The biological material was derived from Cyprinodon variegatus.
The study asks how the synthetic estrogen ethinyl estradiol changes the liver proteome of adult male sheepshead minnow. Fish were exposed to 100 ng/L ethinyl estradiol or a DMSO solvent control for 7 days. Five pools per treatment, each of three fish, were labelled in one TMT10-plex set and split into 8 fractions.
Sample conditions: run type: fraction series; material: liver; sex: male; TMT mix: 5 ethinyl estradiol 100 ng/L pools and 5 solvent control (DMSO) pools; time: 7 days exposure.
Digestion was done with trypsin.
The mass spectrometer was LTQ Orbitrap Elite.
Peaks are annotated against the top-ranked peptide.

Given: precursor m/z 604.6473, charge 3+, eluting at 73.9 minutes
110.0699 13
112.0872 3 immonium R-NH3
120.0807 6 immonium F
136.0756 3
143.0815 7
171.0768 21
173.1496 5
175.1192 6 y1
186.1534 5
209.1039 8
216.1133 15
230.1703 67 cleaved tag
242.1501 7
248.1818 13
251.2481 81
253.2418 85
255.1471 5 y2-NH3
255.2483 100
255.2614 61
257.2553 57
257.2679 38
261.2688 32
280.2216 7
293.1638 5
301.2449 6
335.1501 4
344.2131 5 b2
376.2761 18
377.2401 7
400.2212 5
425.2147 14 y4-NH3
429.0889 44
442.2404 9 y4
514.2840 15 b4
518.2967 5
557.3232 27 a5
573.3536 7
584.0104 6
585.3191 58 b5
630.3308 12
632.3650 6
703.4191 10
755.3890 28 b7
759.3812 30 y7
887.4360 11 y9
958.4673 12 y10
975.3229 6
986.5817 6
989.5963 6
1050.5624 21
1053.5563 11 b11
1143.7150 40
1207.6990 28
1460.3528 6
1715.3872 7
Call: (+229.16)-GGP(+15.99)GAP(+15.99)GVAGAP(+15.99)GFP(+15.99)GPR
Match confidence: likely
Observed mass: 1810.920 Da